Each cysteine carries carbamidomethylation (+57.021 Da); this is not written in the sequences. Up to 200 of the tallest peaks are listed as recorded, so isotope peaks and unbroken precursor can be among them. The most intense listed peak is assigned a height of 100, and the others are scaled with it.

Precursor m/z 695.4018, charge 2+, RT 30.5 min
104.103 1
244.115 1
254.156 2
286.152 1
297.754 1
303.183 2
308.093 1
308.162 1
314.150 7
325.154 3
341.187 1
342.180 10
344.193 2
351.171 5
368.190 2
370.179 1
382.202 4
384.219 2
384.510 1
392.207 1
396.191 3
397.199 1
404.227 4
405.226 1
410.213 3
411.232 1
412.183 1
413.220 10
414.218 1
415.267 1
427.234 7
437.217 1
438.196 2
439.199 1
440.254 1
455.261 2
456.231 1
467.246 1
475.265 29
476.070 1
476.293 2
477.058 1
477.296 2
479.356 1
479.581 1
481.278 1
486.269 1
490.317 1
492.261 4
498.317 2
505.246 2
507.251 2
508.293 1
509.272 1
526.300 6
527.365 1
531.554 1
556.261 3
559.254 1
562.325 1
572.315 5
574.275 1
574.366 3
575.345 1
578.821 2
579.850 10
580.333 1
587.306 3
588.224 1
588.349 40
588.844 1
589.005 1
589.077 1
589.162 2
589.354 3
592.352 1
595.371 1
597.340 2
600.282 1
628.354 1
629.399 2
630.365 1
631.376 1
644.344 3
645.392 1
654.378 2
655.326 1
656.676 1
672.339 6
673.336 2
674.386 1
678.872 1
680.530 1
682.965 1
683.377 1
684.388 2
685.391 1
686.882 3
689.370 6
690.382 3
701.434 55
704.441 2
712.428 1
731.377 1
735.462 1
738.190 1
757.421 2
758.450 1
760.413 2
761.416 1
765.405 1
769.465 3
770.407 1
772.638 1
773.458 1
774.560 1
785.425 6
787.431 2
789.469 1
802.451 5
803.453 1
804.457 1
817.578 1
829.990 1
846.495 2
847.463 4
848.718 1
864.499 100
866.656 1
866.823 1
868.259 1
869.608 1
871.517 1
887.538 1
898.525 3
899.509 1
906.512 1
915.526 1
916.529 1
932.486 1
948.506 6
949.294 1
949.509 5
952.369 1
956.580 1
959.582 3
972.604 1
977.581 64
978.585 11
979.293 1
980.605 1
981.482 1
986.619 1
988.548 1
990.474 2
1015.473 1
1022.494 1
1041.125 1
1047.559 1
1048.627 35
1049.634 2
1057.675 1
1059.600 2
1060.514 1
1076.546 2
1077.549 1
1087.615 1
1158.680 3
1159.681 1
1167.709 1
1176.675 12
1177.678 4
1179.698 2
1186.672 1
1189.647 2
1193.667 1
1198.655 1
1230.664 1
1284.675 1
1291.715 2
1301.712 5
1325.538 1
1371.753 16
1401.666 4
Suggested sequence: VNQALYLIATGAR
Assignment confidence: 99%
Runners-up: -
Modifications: none
Calculated mass: 1388.7776 Da
Share of listed intensity explained: 67%
Cleavages seen: 9 of 12
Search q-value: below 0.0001
Measured neutral mass: 1388.789 Da
Residues the ladder does not order: V1-N2, G11-R13
Fragment ions:
303.183 y3+
404.227 y4+
475.265 y5+
588.349 y6+
701.434 y7+
864.499 y8+
977.581 y9+
1048.627 y10+
1176.675 y11+
342.180 b3+
413.220 b4+
526.300 b5+
689.370 b6+
802.451 b7+
915.526 b8+
1087.615 b10+
286.152 y3-NH3+
846.495 y8-H2O+
847.463 y8-NH3+
959.582 y9-H2O+
1158.680 y11-H2O+
580.333 y11-NH3++
325.154 b3-NH3+
396.191 b4-NH3+
508.293 b5-H2O+
509.272 b5-NH3+
672.339 b6-NH3+
785.425 b7-NH3+
1198.655 b12-NH3+
887.538 a8+
686.882 precursor-NH3++
314.150 int(NQA)
427.234 int(NQAL)
673.336 b6-NH3+ isotope
803.453 b7+ isotope
804.457 b7+ 2nd isotope
916.529 b8+ isotope
978.585 y9+ isotope
1049.634 y10+ isotope
1159.681 y11-H2O+ isotope
1177.678 y11+ isotope

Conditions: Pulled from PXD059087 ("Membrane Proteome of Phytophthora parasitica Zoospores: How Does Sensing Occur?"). The material is from Phytophthora nicotianae. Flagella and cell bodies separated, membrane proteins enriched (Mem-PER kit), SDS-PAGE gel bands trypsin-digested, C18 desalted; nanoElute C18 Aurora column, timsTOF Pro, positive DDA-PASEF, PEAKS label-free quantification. Sample details: material: zoospore flagella membrane fraction; time: zoospore stage; medium: V8 liquid medium, then 2% water agar for 7 days, zoospores released in water; extract: membrane-enriched (Mem-PER), SDS-PAGE gel band in-gel tryptic digest. Proteolytic enzyme: trypsin. Spectrometer: timsTOF Pro.